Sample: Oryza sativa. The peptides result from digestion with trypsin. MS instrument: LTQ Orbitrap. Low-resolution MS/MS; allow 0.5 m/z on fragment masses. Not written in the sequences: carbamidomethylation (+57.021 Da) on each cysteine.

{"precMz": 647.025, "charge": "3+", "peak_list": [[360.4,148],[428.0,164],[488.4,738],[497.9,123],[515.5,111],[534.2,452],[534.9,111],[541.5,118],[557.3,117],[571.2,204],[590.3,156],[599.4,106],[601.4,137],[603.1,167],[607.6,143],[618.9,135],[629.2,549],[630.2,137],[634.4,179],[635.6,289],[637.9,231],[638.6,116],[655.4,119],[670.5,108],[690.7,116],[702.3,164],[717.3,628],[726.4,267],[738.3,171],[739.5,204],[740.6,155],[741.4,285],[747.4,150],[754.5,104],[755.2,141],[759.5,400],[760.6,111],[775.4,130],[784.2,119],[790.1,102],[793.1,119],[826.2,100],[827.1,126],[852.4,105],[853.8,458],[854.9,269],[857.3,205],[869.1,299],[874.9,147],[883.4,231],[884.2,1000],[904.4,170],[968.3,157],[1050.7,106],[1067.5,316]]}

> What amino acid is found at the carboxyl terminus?
Arginine [R].

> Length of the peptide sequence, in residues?
Number of residues: 18.

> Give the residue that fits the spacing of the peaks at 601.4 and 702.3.
Subtraction gives 100.9, which matches the residue mass of threonine (T) (101.0).

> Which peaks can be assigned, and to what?
| m/z | ion |
|---|---|
| 428.0 | b4 |
| 488.4 | y4 |
| 534.2 | b10 2+ |
| 601.4 | y5 |
| 607.6 | y11 2+ |
| 702.3 | y6 |
| 717.3 | b14-H2O 2+ |
| 726.4 | b7 or b14 2+ |
| 759.5 | y7 |
| 760.6 | y7 iso1 |
| 968.3 | b9 |
| 1067.5 | b10 |

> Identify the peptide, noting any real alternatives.
LADQLNAEIVLGTIQNAR
Assignment confidence: almost certain
Competing matches: none in contention